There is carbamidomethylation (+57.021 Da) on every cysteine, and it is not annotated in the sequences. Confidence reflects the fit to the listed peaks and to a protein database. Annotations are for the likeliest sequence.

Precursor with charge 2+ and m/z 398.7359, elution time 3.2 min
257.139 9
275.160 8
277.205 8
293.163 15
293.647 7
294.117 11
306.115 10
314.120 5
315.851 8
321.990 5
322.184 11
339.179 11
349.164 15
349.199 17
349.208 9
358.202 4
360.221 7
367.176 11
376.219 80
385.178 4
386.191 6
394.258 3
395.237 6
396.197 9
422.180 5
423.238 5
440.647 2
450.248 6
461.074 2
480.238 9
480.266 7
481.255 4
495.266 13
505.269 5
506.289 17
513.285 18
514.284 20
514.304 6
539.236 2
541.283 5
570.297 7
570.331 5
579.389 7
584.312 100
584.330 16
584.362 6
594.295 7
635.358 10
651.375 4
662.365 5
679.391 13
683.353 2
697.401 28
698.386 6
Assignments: 376.219 is y(4), 513.285 is y(5), 257.139 is y(5)^2+, 584.312 is y(6), 697.401 is y(7), 349.199 is y(7)^2+, 358.202 is y(4)-H2O, 495.266 is y(5)-H2O, 679.391 is y(7)-H2O, 322.184 is int LAH
Proposed peptide: VLAHTGAK, probable, 95%
Elemental formula: C35H61N11O10; Calculated mass: 795.4603 Da; Precursor mass error: -3.8 ppm; Share of listed intensity explained: 47%; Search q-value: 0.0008; Source protein: 2-nitropropane dioxygenase family protein (CCNA_01641, A0A0H3C7X3); Species: Caulobacter vibrioides; Precursor neutral mass: 795.457 Da; Residues the ladder does not order: T5-K8

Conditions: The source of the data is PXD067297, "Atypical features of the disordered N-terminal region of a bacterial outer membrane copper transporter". The sample was obtained from Caulobacter vibrioides NA1000. The sample: strain: NA1000; medium: PYE. The peptides come from proteins digested with trypsin. Which instrument? timsTOF Pro.